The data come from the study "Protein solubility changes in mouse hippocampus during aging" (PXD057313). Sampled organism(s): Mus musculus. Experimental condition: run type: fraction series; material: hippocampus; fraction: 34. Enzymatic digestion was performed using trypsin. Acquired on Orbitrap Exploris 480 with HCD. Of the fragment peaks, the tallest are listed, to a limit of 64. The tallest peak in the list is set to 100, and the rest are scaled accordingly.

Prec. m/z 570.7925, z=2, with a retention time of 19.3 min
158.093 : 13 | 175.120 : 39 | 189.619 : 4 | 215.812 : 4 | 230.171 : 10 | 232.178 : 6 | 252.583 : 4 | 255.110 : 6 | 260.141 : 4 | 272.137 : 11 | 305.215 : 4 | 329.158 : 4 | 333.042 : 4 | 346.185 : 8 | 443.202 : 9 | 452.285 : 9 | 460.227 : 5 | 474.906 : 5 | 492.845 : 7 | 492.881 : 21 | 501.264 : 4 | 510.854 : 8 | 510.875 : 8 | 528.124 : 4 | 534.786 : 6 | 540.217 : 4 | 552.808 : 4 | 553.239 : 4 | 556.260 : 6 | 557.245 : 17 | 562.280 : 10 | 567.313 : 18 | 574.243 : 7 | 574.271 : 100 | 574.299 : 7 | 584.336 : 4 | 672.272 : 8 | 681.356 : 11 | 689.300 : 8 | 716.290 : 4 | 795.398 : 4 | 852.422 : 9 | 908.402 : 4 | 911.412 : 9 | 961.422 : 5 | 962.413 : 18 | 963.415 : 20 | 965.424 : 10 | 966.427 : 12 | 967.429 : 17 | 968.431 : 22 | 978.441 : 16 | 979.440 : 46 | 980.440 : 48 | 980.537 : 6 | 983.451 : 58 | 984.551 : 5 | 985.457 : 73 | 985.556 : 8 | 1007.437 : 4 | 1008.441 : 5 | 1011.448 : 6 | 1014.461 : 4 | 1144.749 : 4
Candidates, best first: {"[TMTpro]-FDNNGNR": "firm"}
PTMs: a TMTpro tag on the N-terminus; Formula: C41[13C]7H74N14[15N]2O16; Theoretical neutral mass: 1139.5644 Da; Backbone bonds with an ion: 6 of 6; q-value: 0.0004; From protein: Protein kinase C beta type (Prkcb, P68404); Location: 328-334
Peak labels:
- 158.093: y1-NH3
- 175.120: y1
- 272.137: y2-NH3
- 305.215: intact tag
- 329.158: y3-NH3
- 346.185: y3
- 443.202: y4-NH3
- 452.285: b1
- 460.227: y4
- 557.245: y5-NH3
- 562.280: p-NH3^2
- 567.313: b2
- 574.271: y5
- 672.272: y6-NH3
- 681.356: b3
- 689.300: y6
- 795.398: b4
- 852.422: b5